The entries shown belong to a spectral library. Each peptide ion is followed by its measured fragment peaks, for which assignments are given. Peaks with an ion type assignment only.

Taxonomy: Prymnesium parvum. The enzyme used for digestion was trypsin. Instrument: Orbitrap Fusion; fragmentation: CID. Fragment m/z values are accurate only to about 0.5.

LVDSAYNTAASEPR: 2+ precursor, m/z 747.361
peak_mz=272.11 | rel=28 | id=y2+
peak_mz=401.29 | rel=22 | id=y3+
peak_mz=488.16 | rel=66 | id=y4+
peak_mz=559.27 | rel=63 | id=y5+
peak_mz=630.31 | rel=54 | id=y6+
peak_mz=641.40 | rel=27 | id=y12++
peak_mz=649.35 | rel=64 | id=b6+
peak_mz=691.29 | rel=51 | id=y13++
peak_mz=738.55 | rel=89 | id=precursor-H2O++
peak_mz=845.42 | rel=98 | id=y8+
peak_mz=847.37 | rel=19 | id=b8-NH3+
peak_mz=1008.51 | rel=100 | id=y9+
peak_mz=1093.54 | rel=35 | id=b11+
peak_mz=1204.49 | rel=19 | id=b12-H2O+
peak_mz=1205.55 | rel=20 | id=b12-NH3+
peak_mz=1222.50 | rel=20 | id=b12+
peak_mz=1281.55 | rel=34 | id=y12+
Match probability: 0.99

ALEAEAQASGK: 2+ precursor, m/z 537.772
peak_mz=157.15 | rel=17 | id=a2+
peak_mz=185.14 | rel=38 | id=b2+
peak_mz=204.12 | rel=21 | id=y2+
peak_mz=291.17 | rel=29 | id=y3+
peak_mz=314.20 | rel=26 | id=b3+
peak_mz=344.29 | rel=2 | id=y4-H2O+
peak_mz=362.18 | rel=34 | id=y4+
peak_mz=385.26 | rel=26 | id=b4+
peak_mz=436.72 | rel=15 | id=y9-H2O++
peak_mz=445.72 | rel=37 | id=y9++
peak_mz=473.16 | rel=2 | id=y5-NH3+
peak_mz=486.35 | rel=5 | id=a5+
peak_mz=490.32 | rel=24 | id=y5+
peak_mz=496.30 | rel=2 | id=b5-H2O+
peak_mz=502.28 | rel=9 | id=y10++
peak_mz=514.24 | rel=34 | id=b5+
peak_mz=528.72 | rel=36 | id=precursor-H2O++
peak_mz=561.24 | rel=57 | id=y6+
peak_mz=567.28 | rel=2 | id=b6-H2O+
peak_mz=585.31 | rel=19 | id=b6+
peak_mz=690.37 | rel=55 | id=y7+
peak_mz=696.46 | rel=2 | id=b7-NH3+
peak_mz=713.36 | rel=20 | id=b7+
peak_mz=761.44 | rel=80 | id=y8+
peak_mz=784.40 | rel=22 | id=b8+
peak_mz=853.48 | rel=3 | id=b9-H2O+
peak_mz=871.49 | rel=28 | id=b9+
peak_mz=890.47 | rel=100 | id=y9+
peak_mz=910.44 | rel=2 | id=b10-H2O+
peak_mz=928.41 | rel=5 | id=b10+
Match probability: 0.99

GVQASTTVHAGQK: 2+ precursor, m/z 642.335
peak_mz=285.18 | rel=48 | id=b3+
peak_mz=328.28 | rel=10 | id=a4+
peak_mz=332.18 | rel=37 | id=y3+
peak_mz=356.21 | rel=17 | id=b4+
peak_mz=403.22 | rel=50 | id=y4+
peak_mz=404.36 | rel=9 | id=y4+ isotope
peak_mz=443.24 | rel=18 | id=b5+
peak_mz=526.26 | rel=7 | id=b6-H2O+
peak_mz=540.32 | rel=71 | id=y5+
peak_mz=564.30 | rel=43 | id=y11++
peak_mz=633.35 | rel=100 | id=precursor-H2O++
peak_mz=740.44 | rel=48 | id=y7+
peak_mz=741.43 | rel=10 | id=y7+ isotope
peak_mz=841.46 | rel=50 | id=y8+
peak_mz=842.44 | rel=25 | id=y8+ isotope
peak_mz=881.58 | rel=34 | id=b9+
peak_mz=882.40 | rel=11 | id=b9+ isotope
peak_mz=910.59 | rel=11 | id=y9-H2O+
peak_mz=928.57 | rel=73 | id=y9+
peak_mz=929.47 | rel=47 | id=y9+ isotope
peak_mz=952.38 | rel=9 | id=b10+
peak_mz=999.61 | rel=57 | id=y10+
peak_mz=1000.56 | rel=40 | id=y10+ isotope
peak_mz=1127.50 | rel=6 | id=y11+
peak_mz=1137.55 | rel=14 | id=b12+
peak_mz=1138.59 | rel=9 | id=b12+ isotope
Match probability: 0.99

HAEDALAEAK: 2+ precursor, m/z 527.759
peak_mz=209.14 | rel=16 | id=b2+
peak_mz=218.12 | rel=13 | id=y2+
peak_mz=310.17 | rel=12 | id=a3+
peak_mz=320.07 | rel=5 | id=b3-H2O+
peak_mz=330.16 | rel=8 | id=y3-NH3+
peak_mz=347.16 | rel=4 | id=y3+
peak_mz=453.18 | rel=6 | id=b4+
peak_mz=518.70 | rel=100 | id=precursor-H2O++
peak_mz=602.34 | rel=14 | id=y6+
peak_mz=708.31 | rel=8 | id=b7+
peak_mz=717.36 | rel=6 | id=y7+
peak_mz=837.40 | rel=21 | id=b8+
peak_mz=846.47 | rel=31 | id=y8+
peak_mz=890.43 | rel=6 | id=b9-H2O+
peak_mz=891.42 | rel=4 | id=b9-H2O+ isotope
peak_mz=908.43 | rel=12 | id=b9+
peak_mz=917.49 | rel=20 | id=y9+
Match probability: 0.99

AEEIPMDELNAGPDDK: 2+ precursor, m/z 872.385
peak_mz=330.07 | rel=22 | id=b3+
peak_mz=443.22 | rel=14 | id=b4+
peak_mz=444.09 | rel=5 | id=b4+ isotope
peak_mz=474.23 | rel=4 | id=y4+
peak_mz=531.13 | rel=9 | id=y5+
peak_mz=602.40 | rel=5 | id=y6+
peak_mz=651.25 | rel=4 | id=y12++
peak_mz=716.33 | rel=7 | id=y7+
peak_mz=772.40 | rel=4 | id=y14++
peak_mz=897.26 | rel=6 | id=b8-H2O+
peak_mz=1028.51 | rel=3 | id=b9+
peak_mz=1073.38 | rel=4 | id=y10+
peak_mz=1213.54 | rel=5 | id=b11+
peak_mz=1301.64 | rel=100 | id=y12+
peak_mz=1302.57 | rel=43 | id=y12+ isotope
peak_mz=1579.86 | rel=9 | id=b15-H2O+
Match probability: 0.99

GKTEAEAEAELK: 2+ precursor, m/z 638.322
peak_mz=260.18 | rel=27 | id=y2+
peak_mz=269.22 | rel=10 | id=b3-H2O+
peak_mz=287.23 | rel=12 | id=b3+
peak_mz=371.28 | rel=7 | id=y3-H2O+
peak_mz=398.14 | rel=10 | id=b4-H2O+
peak_mz=416.26 | rel=19 | id=b4+
peak_mz=460.25 | rel=24 | id=y4+
peak_mz=469.27 | rel=21 | id=b5-H2O+
peak_mz=589.44 | rel=7 | id=y5+
peak_mz=616.25 | rel=13 | id=b6+
peak_mz=629.37 | rel=100 | id=precursor-H2O++
peak_mz=660.46 | rel=24 | id=y6+
peak_mz=687.44 | rel=7 | id=b7+
peak_mz=789.53 | rel=31 | id=y7+
peak_mz=816.36 | rel=18 | id=b8+
peak_mz=860.51 | rel=60 | id=y8+
peak_mz=861.43 | rel=25 | id=y8+ isotope
peak_mz=887.52 | rel=12 | id=b9+
peak_mz=989.49 | rel=40 | id=y9+
peak_mz=990.56 | rel=22 | id=y9+ isotope
peak_mz=1016.46 | rel=44 | id=b10+
peak_mz=1090.51 | rel=87 | id=y10+
peak_mz=1091.57 | rel=42 | id=y10+ isotope
peak_mz=1129.56 | rel=17 | id=b11+
peak_mz=1130.42 | rel=13 | id=b11+ isotope
Match probability: 0.99